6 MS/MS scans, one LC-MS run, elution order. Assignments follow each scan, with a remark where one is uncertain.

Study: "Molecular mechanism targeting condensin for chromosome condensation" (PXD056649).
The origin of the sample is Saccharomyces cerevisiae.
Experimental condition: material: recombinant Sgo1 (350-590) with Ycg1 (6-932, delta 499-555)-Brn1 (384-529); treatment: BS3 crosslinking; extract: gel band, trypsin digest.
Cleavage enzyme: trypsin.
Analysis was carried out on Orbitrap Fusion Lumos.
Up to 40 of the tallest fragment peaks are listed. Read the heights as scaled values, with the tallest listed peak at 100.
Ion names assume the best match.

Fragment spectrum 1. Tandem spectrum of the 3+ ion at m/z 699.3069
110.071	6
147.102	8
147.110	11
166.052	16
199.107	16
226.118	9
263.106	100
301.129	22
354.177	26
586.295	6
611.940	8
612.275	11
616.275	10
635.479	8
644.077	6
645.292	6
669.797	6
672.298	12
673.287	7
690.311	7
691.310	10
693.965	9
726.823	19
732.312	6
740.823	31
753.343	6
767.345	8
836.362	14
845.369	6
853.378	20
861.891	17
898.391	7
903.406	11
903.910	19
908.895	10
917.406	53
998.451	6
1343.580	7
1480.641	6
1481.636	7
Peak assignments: y(1) +M[Oxidation] = 166.052, y(2) +P = 263.106, y(5) +PQQ = 616.275, y(6) +H = 753.343, y(14)++ = 898.391, b(2) +YH = 301.129, b(6) = 836.362, b(10) = 1343.580, b(10)++ = 672.298, b(11) +H = 1480.641, b(11)++ = 740.823, b(13)++ +PQ = 853.378, b(14)++ +Q = 917.406, y(2)-CH4SO = 199.107, b(11)-NH3++ = 732.312, b(14)-NH3++ = 908.895, int(PQ) = 226.118, int(PQQ) = 354.177, imm(H) = 110.071, b(11) isotope = 1481.636
Top hit: YHNHFHHNQQHPQQPM[Oxidation]
Assignment confidence: 90%
Protein match: RNA-binding protein SRO9 (SRO9, P25567)

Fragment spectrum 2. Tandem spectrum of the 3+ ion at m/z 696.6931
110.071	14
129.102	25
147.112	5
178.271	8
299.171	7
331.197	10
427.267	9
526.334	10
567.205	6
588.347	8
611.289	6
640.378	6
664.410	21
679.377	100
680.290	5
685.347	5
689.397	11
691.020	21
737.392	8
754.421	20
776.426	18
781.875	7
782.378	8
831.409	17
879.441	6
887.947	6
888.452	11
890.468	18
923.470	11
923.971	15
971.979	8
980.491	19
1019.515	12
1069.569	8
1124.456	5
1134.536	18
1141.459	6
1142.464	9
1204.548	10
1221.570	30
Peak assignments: y(1) +K = 147.112, y(3) +PS = 331.197, y(5) +TR = 588.347, y(6) +T = 689.397, y(7) +S = 776.426, y(8) +N = 890.468, y(9) +E = 1019.515, y(10) +D = 1134.536, y(11) +S = 1221.570, y(11)++ = 611.289, y(14)++ +NNL = 781.875, y(15)++ +V = 831.409, y(16)++ +I = 887.947, y(17)++ +A = 923.470, y(18)++ +N = 980.491, b(4) = 427.267, b(5) +V = 526.334, b(6) +N = 640.378, b(7) +N = 754.421, b(10) +LSD = 1069.569, b(16)++ = 879.441, y(1)-H2O = 129.102, y(11)-NH3 = 1204.548, y(18)-NH3++ = 971.979, b(7)-NH3 = 737.392, parent-NH3+++ = 691.020, int(NAI) = 299.171, y(14)++ isotope = 782.378, y(16)++ isotope = 888.452, y(17)++ isotope = 923.971
Top hit: KNAIVNNLSDENSTTRPSK
Assignment confidence: 99%
Protein match: Shugoshin (SGO1, Q08490)

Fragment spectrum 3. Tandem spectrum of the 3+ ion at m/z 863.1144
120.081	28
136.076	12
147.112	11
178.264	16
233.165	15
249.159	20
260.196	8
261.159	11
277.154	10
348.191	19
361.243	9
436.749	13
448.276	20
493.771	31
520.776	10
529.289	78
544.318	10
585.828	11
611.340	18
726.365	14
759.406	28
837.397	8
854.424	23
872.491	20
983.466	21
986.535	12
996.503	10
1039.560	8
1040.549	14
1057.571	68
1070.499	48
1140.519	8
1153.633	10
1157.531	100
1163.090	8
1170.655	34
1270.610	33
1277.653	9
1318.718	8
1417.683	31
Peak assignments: y(1) +K = 147.112, y(2) +L = 260.196, y(3) +T = 361.243, y(4) +S = 448.276, y(5) +Y = 611.340, y(6) +D = 726.365, y(7) +Q = 854.424, y(8) +E = 983.466, y(9) +S = 1070.499, y(10) +S = 1157.531, y(11) +L = 1270.610, y(12) +F = 1417.683, b(4) = 544.318, b(6) +TN = 759.406, b(7) +I = 872.491, b(7)++ = 436.749, b(8) +N = 986.535, b(8)++ = 493.771, b(9) +A = 1057.571, b(9)++ = 529.289, b(10) +I = 1170.655, b(10)++ = 585.828, y(7)-NH3 = 837.397, b(9)-H2O = 1039.560, b(9)-NH3 = 1040.549, b(9)-NH3++ = 520.776, b(10)-NH3 = 1153.633, int(IF-CO) = 233.165, int(IF) = 261.159, int(FLS) = 348.191, imm(F) = 120.081, imm(Y) = 136.076
Top hit: [Acetyl]-KM[Oxidation]IITNINAIFLSSEQDYSTLK
Assignment confidence: 90%
Protein match: Condensin complex subunit 3 (YCG1, Q06680)

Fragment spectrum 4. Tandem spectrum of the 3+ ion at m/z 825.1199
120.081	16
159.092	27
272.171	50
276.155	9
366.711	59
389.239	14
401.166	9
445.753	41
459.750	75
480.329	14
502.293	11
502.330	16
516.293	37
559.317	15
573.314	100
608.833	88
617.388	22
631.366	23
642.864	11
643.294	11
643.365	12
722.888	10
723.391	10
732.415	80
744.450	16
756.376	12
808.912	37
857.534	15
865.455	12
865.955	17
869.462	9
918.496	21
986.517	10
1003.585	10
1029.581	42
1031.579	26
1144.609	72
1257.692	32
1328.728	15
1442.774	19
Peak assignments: y(2) +EK = 276.155, y(3) +L = 389.239, y(5) +EL = 631.366, y(6) +I = 744.450, y(7) +L = 857.534, y(9) +GD = 1029.581, y(10) +D = 1144.609, y(11) +L = 1257.692, y(12) +A = 1328.728, y(13) +N = 1442.774, b(4) = 480.329, b(5) +H = 617.388, b(6) +D = 732.415, b(6)++ = 366.711, b(7) +W = 918.496, b(7)++ = 459.750, b(8) +L = 1031.579, b(8)++ = 516.293, b(9)++ +N = 573.314, b(10)++ +A = 608.833, b(12)++ +LD = 722.888, b(14)++ +GD = 808.912, b(15)++ +L = 865.455, b(17)++ +IE = 986.517, a(8) = 1003.585, int(LDGD) = 401.166, imm(W) = 159.092, b(12)++ isotope = 723.391, b(15)++ isotope = 865.955
Top hit: [Delta:H(2)C(2)]-RLIAHDWLNALDGDLIELLEK
Assignment confidence: 65%

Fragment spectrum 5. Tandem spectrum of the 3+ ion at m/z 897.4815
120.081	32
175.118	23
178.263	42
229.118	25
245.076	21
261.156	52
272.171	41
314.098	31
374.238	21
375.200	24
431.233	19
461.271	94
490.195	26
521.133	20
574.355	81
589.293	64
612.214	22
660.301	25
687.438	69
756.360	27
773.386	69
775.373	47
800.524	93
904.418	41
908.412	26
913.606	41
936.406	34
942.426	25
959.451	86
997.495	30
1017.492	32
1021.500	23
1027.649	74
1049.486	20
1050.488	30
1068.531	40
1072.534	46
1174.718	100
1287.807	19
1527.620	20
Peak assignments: y(2) +NK = 261.156, y(3) +L = 374.238, y(4) +S = 461.271, y(5) +L = 574.355, y(6) +I = 687.438, y(7) +L = 800.524, y(8) +L = 913.606, y(9) +N = 1027.649, y(10) +F = 1174.718, y(11) +L = 1287.807, b(4) = 431.233, b(6) +DN = 660.301, b(7) +I = 773.386, b(9) +GE = 959.451, b(10) +I = 1072.534, b(7)-NH3 = 756.360, b(9)-NH3 = 942.426, int(ID) = 229.118, int(DE) = 245.076, int(LFN) = 375.200, int(IM[Oxidation]DN) = 490.195, imm(F) = 120.081
Top hit: AVIM[Oxidation]DNIGEIDESLFNLLILSLNK
Assignment confidence: 99%
Protein match: Condensin complex subunit 3 (YCG1, Q06680)

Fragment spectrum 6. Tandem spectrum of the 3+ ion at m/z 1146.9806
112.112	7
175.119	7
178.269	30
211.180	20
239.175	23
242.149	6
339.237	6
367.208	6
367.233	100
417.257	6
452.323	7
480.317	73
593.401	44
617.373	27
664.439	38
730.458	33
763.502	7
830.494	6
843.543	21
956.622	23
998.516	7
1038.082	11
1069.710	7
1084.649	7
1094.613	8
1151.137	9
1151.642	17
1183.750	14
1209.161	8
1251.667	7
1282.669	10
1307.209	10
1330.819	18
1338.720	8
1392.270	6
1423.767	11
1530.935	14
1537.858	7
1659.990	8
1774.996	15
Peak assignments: y(1) +R = 175.119, y(3) +NK = 417.257, y(5) +SL = 617.373, y(6) +L = 730.458, y(7) +I = 843.543, y(8) +L = 956.622, y(9) +L = 1069.710, y(10) +N = 1183.750, y(11) +F = 1330.819, y(13) +SL = 1530.935, y(14) +E = 1659.990, y(14)++ = 830.494, y(15) +D = 1774.996, y(20)++ = 1151.137, y(23)++ +IM[Oxidation]D = 1338.720, y(25)++ +AV = 1423.767, b(2) +[Delta:H(2)C(2)]-VL = 239.175, b(3) +Q = 367.233, b(4) +L = 480.317, b(5) +L = 593.401, b(6) +A = 664.439, b(7) +V = 763.502, a(2) = 211.180, a(3) = 339.237, a(4) = 452.323, int(LQ) = 242.149, y(20)++ isotope = 1151.642
Top hit: [Delta:H(2)C(2)]-VLQLLAVIM[Oxidation]DNIGEIDESLFNLLILSLNKR
Assignment confidence: 90%
Protein match: Condensin complex subunit 3 (YCG1, Q06680)